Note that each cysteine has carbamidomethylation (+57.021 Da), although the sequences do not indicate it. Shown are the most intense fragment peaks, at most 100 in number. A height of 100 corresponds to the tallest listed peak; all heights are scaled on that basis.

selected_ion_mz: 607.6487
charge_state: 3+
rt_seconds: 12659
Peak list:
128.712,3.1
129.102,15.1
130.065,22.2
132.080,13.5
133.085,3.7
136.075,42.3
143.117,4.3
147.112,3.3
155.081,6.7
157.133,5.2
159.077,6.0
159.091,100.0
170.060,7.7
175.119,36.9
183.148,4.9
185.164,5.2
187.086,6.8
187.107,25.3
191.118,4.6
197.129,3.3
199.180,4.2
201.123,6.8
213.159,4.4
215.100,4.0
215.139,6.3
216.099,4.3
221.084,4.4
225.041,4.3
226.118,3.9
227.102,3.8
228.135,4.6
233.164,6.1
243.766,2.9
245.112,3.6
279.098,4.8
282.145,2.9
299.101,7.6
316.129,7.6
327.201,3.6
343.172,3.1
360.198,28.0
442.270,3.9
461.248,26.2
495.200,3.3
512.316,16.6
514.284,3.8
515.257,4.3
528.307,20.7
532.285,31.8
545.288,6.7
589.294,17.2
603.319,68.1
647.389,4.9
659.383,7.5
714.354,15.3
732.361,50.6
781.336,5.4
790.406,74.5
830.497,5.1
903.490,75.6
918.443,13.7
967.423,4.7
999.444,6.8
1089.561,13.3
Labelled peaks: 175.119 = y1 +R, 360.198 = y3 +GQ, 461.248 = y4 +T, 532.285 = y5 +A, 603.319 = y6 +A, 732.361 = y7 +E, 918.443 = y8 +W, 512.316 = b4, 790.406 = b6 +YD, 903.490 = b7 +L, 1089.561 = b8 +W, 545.288 = b8^2, 343.172 = y3-NH3, 515.257 = y5-NH3, 714.354 = y7-H2O, 191.118 = b3-H2O^2, 159.077 = int TG, 279.098 = int YD, 316.129 = int WE, 136.075 = Y immonium, 159.091 = W immonium
Shortlist:
#1 RELIYDLWEAATGQR (confidence 0.99)
Modified residues: none; Theoretical neutral mass: 1819.9217 Da; Mass error: +1.4 ppm; Specificity: one end was not made by the enzyme

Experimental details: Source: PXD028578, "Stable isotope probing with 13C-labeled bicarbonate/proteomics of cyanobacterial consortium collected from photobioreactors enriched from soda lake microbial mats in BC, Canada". Species: Phormidium sp. OSCR. The proteins underwent trypsin digestion. Measured on Q Exactive (HCD).